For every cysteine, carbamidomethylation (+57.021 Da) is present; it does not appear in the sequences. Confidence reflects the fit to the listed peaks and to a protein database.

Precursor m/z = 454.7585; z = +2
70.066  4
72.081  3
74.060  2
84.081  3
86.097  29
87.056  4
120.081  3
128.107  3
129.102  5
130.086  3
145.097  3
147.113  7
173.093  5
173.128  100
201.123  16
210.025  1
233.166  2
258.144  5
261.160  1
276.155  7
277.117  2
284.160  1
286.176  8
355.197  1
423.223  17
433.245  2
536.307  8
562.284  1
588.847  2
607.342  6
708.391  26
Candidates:
* SITAIFEK, probability 99%
Mods: none; Elemental formula: C42H69N9O13; Theoretical neutral mass: 907.5015 Da; Error: +1.1 ppm; Explained intensity: 93%; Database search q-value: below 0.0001; Source protein: Ornithine carbamoyltransferase (RAM_30970, A0A9R0UBA7); Residues: 40-47; Measured neutral mass: 907.502 Da; Order taken from the database: S1-I2
Explained peaks:
147.11: y1 +K
276.16: y2 +E
423.22: y3 +F
536.31: y4 +I
607.34: y5 +A
708.39: y6 +T
201.12: b2 +SI
129.10: y1-H2O
130.09: y1-NH3
258.14: y2-H2O
284.16: b3-H2O
355.20: b4-H2O
173.13: a2
145.10: internal TA-CO
173.09: internal TA
233.17: internal IF-CO
261.16: internal IF
277.12: internal FE
286.18: internal ITA
433.25: internal TAIF
74.06: immonium T
84.08: immonium K-NH3
86.10: immonium L/I
120.08: immonium F

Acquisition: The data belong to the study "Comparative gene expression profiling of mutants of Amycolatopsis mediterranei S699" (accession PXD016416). Species: Amycolatopsis mediterranei S699. Conditions of this sample: material: cells. The digest was prepared with trypsin. Spectra from Q Exactive.